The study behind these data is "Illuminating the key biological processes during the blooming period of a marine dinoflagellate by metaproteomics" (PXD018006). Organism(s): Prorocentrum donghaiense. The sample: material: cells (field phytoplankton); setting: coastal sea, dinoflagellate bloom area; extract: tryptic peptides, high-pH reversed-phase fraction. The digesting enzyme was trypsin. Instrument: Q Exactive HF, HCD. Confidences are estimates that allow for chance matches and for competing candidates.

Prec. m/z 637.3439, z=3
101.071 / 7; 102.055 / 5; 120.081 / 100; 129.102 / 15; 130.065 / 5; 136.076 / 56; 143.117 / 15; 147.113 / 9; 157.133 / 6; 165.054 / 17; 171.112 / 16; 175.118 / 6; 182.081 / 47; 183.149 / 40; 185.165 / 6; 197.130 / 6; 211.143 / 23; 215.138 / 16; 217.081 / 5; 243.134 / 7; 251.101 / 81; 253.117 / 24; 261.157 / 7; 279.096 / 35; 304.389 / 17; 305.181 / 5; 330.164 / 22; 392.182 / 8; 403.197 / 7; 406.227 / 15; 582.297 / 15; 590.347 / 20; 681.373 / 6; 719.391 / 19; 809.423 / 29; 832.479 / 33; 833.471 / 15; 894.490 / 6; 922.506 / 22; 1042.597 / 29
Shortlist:
1. DYLTDLFPIIE[Methyl]LGTSAK (confidence 0.30)
What each peak is:
immonium F 120.081
y1-H2O 129.102
immonium Y 136.076
LG-CO internal 143.117
y1 147.113
LG internal 171.112
PI-CO internal 183.149
LT-H2O internal 197.130
PI internal 211.143
LT internal 215.138
TD internal 217.081
a2 251.101
LF internal 261.157
b2 279.096
y3 305.181
LTD internal 330.164
b3 392.182
y4 406.227
y7 719.391
y8 832.479
y10 1042.597